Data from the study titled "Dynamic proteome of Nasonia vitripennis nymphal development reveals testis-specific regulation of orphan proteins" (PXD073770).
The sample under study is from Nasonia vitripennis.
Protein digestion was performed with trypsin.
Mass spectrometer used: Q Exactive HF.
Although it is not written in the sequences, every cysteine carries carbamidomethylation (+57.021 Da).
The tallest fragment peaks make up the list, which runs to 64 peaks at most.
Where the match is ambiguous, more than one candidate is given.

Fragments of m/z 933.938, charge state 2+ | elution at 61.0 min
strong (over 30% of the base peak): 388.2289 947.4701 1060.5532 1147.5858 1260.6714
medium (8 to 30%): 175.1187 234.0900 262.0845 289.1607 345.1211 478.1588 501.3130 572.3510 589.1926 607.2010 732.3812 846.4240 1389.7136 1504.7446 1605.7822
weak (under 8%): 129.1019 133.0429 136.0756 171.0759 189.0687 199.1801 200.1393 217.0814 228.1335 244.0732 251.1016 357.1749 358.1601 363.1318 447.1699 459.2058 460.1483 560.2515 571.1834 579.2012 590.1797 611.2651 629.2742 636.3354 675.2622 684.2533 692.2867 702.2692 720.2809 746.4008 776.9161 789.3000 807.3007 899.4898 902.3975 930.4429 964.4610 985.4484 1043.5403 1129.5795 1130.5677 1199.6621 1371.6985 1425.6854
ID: CTTDELSLTNCAIVNR
Confidence: firm, 99%
Modified residues: only the fixed ones
Backbone bonds with an ion: 14 of 15
Labelled peaks: {"y10": 1147.5858, "y8": 947.4701, "y9": 1060.5532, "y11": 1260.6714, "y3": 388.2289, "y7": 846.4240, "b2": 262.0845, "y2": 289.1607, "b5": 607.2010, "b4": 478.1588, "y12": 1389.7136, "y14": 1605.7822, "y13": 1504.7446, "y6": 732.3812, "y4": 501.3130, "a2": 234.0900, "y1": 175.1187, "b3-H2O": 345.1211, "y5": 572.3510, "b5-H2O": 589.1926, "y10-NH3": 1130.5677, "b6": 720.2809, "b3": 363.1318, "b7-H2O": 789.3000, "b2-H2O": 244.0732, "b4-H2O": 460.1483, "int. TD": 217.0814, "y10-H2O": 1129.5795, "int. TDEL": 459.2058, "a6": 692.2867, "a1": 133.0429, "int. TTDE": 447.1699, "b6-H2O": 702.2692, "int. DEL": 358.1601, "y8-NH3": 930.4429, "b8-H2O": 902.3975, "y12-H2O": 1371.6985}